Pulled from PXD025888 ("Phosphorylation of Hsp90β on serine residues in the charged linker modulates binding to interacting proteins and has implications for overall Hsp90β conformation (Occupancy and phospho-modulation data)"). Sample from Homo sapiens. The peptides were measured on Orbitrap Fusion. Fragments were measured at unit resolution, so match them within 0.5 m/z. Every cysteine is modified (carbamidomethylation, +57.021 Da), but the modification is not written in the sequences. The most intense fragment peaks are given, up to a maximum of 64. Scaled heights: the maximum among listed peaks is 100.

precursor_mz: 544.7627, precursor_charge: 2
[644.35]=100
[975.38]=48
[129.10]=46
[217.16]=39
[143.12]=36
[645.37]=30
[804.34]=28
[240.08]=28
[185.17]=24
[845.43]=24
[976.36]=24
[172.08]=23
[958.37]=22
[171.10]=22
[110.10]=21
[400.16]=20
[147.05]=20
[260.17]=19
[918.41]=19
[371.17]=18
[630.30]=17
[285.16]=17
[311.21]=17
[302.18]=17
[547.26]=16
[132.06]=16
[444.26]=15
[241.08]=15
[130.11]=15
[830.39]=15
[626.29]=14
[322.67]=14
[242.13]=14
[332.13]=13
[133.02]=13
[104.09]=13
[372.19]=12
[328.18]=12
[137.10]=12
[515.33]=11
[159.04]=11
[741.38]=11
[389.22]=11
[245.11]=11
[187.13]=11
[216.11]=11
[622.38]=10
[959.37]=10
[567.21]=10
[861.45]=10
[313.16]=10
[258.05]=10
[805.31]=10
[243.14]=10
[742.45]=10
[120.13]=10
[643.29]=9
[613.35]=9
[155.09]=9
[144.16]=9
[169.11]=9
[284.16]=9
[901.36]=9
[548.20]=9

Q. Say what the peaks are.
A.
120.13,immonium F
143.12,a2
171.10,b2
185.17,y1
285.16,b3
313.16,y2
322.67,y5^2
400.16,y3
547.26,y4
626.29,y5-H2O
644.35,y5
645.37,y5 M+1
804.34,y6
805.31,y6 M+1
901.36,y7-NH3
918.41,y7
958.37,y8-NH3
959.37,y8-NH3 M+1
975.38,y8
976.36,y8 M+1

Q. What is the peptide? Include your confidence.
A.
- IGNCPFSQR[Label:13C(6)15N(4)], probability 0.99

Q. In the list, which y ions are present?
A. y1, y2, y3, y4, y5, y6, y7 and y8.

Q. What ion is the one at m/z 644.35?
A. mz=644.35; ion=y5; description=the last 5 residues (PFSQR), charge 1+